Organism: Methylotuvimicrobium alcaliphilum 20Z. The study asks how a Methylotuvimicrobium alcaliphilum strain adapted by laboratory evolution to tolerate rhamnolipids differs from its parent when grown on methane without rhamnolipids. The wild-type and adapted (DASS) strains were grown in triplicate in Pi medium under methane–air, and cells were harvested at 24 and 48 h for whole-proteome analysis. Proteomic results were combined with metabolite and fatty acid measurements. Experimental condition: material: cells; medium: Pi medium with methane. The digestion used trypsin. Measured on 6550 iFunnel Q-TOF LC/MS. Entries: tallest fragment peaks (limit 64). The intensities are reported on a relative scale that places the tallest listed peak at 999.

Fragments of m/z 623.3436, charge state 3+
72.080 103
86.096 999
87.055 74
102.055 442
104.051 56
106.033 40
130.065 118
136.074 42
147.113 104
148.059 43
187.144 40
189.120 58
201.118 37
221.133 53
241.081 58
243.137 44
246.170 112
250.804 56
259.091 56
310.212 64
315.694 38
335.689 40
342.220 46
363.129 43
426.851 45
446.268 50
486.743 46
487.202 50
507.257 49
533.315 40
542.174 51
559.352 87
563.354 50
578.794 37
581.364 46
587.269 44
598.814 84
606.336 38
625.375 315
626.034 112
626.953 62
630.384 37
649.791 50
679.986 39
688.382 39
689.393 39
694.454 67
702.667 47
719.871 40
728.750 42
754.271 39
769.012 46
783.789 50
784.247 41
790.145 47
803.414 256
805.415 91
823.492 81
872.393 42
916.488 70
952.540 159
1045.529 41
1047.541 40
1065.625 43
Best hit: LPVVATLEELDEEALVK (confident)
Precursor mass error: -5.4 ppm
Backbone bonds with an ion: 9 of 16
Source protein: ATP-dependent Clp protease ATP-binding subunit ClpX (clpX, G4T2I5)
Organism: Methylotuvimicrobium alcaliphilum
Precursor neutral mass: 1867.009 Da
Stretches of unproven order: L1-V3, V4-T6, E13-V16
Annotated peaks: 72.080 [immonium V], 86.096 [immonium L/I], 102.055 [immonium E], 147.113 [y1], 241.081 [int(EE-H2O)], 259.091 [int(EE)], 310.212 [b3], 335.689 [y6-H2O(2+)], 487.202 [int(EELD)], 559.352 [y5], 563.354 [b6-H2O], 578.794 [y10-H2O(2+)], 581.364 [b6], 688.382 [y6], 694.454 [b7], 803.414 [y7], 823.492 [b8], 916.488 [y8], 952.540 [b9], 1045.529 [y9], 1065.625 [b10]